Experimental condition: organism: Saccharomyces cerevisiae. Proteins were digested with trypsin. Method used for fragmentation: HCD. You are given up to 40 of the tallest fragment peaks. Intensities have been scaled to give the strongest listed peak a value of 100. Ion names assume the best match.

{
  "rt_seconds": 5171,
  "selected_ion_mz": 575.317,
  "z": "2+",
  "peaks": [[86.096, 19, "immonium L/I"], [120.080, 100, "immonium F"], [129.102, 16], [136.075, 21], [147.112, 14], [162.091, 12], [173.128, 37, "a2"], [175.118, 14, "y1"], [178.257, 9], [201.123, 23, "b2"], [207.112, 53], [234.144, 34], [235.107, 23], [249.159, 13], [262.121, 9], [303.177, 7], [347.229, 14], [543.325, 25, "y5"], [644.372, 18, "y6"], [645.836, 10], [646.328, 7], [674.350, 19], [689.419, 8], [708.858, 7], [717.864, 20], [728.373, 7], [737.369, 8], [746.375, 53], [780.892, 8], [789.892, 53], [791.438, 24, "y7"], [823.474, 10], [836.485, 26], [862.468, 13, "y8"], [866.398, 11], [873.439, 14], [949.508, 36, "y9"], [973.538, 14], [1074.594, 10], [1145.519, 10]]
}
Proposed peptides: {"SLSAFTPSALR": "99%"}
Molecular formula: C51H84N14O16 | Bonds covered: 6 of 10 | Observed mass: 1148.619 Da